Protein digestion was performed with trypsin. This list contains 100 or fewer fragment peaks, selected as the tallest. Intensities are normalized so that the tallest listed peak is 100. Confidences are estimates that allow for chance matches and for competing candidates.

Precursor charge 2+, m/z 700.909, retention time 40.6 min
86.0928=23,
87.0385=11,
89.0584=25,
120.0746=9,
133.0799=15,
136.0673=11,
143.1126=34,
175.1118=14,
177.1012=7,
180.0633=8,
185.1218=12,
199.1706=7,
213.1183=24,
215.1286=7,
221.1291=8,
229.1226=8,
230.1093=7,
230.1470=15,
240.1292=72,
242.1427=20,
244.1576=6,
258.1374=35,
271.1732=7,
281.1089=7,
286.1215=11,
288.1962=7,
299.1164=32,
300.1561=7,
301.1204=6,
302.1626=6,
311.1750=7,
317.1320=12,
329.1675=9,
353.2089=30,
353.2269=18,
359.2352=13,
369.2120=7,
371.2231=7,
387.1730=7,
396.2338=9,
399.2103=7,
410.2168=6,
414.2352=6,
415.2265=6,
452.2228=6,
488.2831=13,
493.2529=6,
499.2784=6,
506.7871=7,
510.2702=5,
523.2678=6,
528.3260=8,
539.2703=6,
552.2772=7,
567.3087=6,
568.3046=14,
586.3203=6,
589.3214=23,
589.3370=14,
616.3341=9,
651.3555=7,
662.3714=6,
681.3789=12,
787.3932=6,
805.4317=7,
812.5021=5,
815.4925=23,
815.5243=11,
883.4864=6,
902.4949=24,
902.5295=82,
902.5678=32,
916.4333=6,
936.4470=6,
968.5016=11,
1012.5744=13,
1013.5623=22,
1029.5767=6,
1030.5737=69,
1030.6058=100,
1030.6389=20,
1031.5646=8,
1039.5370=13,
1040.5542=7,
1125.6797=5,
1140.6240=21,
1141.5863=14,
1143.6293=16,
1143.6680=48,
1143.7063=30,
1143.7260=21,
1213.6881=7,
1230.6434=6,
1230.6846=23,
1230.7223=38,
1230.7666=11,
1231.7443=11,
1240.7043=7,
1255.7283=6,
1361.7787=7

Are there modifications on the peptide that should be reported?
Modified: yes (carbamidomethylation on the N-terminus).

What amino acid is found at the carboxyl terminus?
Arginine (R).

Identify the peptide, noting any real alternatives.
[+57.0215]-LSIQSILTEALR (90%)

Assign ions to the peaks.
| m/z | ion |
|---|---|
| 902.5295 | y8+ |
| 1030.5737 | y9+ |
| 1143.6680 | y10+ |
| 1230.7223 | y11+ |
| 815.4925 | y7+ |
| 1013.5623 | y9-NH3+ |
| 230.1470 | a2+ |
| 568.3046 | b5-H2O+ |
| 589.3370 | y5+ |
| 1012.5744 | y9-H2O+ |
| 488.2831 | y4+ |
| 359.2352 | y3+ |
| 1213.6881 | y11-NH3+ |
| 371.2231 | b3+ |
| 271.1732 | y2-NH3+ |
| 506.7871 | y9-H2O++ |
| 499.2784 | b4+ |
| 586.3203 | b5+ |
| 1125.6797 | y10-H2O+ |
| 812.5021 | b7+ |

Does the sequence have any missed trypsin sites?
There are none.

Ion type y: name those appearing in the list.
y3, y4, y5, y7, y8, y9, y10 and y11.